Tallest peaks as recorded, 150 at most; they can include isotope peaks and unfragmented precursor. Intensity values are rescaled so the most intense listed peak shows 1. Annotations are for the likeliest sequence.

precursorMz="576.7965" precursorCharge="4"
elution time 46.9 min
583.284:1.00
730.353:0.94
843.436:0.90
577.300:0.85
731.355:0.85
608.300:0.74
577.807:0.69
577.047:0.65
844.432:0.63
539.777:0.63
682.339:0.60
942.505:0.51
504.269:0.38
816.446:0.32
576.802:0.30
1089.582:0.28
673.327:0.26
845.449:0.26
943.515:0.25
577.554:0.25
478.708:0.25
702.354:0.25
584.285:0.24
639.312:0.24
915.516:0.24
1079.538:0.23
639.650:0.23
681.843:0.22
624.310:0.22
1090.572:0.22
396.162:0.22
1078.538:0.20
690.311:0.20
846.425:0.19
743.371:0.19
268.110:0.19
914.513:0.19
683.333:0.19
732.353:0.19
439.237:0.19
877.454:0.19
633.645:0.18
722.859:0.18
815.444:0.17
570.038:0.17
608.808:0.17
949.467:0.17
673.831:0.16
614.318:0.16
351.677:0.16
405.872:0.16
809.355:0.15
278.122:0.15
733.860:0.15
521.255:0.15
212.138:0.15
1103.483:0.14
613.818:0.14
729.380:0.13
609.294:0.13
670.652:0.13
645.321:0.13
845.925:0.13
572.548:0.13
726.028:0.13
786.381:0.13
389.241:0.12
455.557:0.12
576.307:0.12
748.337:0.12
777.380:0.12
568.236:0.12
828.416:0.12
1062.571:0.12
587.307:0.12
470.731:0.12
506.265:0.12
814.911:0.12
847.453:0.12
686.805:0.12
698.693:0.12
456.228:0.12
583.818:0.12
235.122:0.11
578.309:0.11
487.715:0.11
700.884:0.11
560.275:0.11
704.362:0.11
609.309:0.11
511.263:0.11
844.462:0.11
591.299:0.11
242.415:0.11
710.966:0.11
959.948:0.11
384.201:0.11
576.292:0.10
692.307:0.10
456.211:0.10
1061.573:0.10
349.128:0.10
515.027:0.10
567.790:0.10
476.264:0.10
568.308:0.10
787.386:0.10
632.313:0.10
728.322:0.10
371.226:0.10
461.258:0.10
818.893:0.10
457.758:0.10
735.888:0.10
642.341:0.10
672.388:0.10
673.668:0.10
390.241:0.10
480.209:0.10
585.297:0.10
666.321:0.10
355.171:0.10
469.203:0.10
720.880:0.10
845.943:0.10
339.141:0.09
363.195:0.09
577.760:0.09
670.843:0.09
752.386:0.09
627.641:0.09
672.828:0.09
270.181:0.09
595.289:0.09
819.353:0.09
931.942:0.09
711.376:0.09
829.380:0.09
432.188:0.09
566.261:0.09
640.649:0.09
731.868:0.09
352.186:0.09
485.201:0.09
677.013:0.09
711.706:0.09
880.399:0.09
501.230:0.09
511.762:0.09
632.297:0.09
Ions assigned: 339.141 is internal HGGS; 371.226 is y3-H2O; 384.201 is internal VFH; 389.241 is y3; 405.872 is y12³⁺; 439.237 is y8²⁺; 504.269 is y4; 511.263 is y10²⁺; 511.762 is y10²⁺ isotope; 539.777 is y11²⁺; 566.261 is b5-NH3; 572.548 is precursor-NH3⁴⁺; 576.802 is precursor⁴⁺; 577.047 is precursor⁴⁺ isotope; 577.300 is precursor⁴⁺ 2nd isotope; 577.554 is precursor⁴⁺ 3rd isotope; 583.284 is b5; 584.285 is b5 isotope; 608.300 is y12²⁺; 613.818 is b10²⁺; 614.318 is b10²⁺ isotope; 639.312 is b18³⁺; 639.650 is b18³⁺ isotope; 642.341 is b11²⁺; 670.843 is b12²⁺; 672.828 is y13-H2O²⁺; 673.327 is y13-NH3²⁺; 673.831 is y13-NH3²⁺ isotope; 681.843 is y13²⁺; 682.339 is b19³⁺; 702.354 is a6; 722.859 is y14-NH3²⁺; 730.353 is b6; 731.355 is b6 isotope; 732.353 is b6 2nd isotope; 733.860 is b14-H2O²⁺; 777.380 is b15-H2O²⁺; 786.381 is b15²⁺; 815.444 is a7; 843.436 is b7; 844.432 is b7 isotope; 877.454 is y8; 914.513 is a8; 942.505 is b8; 943.515 is b8 isotope; 949.467 is b18-H2O²⁺; 1078.538 is y11; 1079.538 is b20²⁺; 1089.582 is b9
Peptide candidates:
1. DDRPVFLVFHGGSGSTKDEIK (0.99)
Mods: none
Calculated mass: 2303.1546 Da
Error: +1.0 ppm
Bond coverage: 14 of 20
Source protein: fructose-bisphosphate aldolase (XAT740_LOCUS37046, A0A815PTE9)
Position in protein: 255-275
Precursor neutral mass: 2303.157 Da

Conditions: Source organism: Adineta vaga. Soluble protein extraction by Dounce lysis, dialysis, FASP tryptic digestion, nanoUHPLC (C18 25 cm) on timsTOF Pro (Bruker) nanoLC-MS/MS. Conditions of this sample: material: whole animal soluble protein extract. Digestion enzyme: trypsin. Recorded on timsTOF Pro.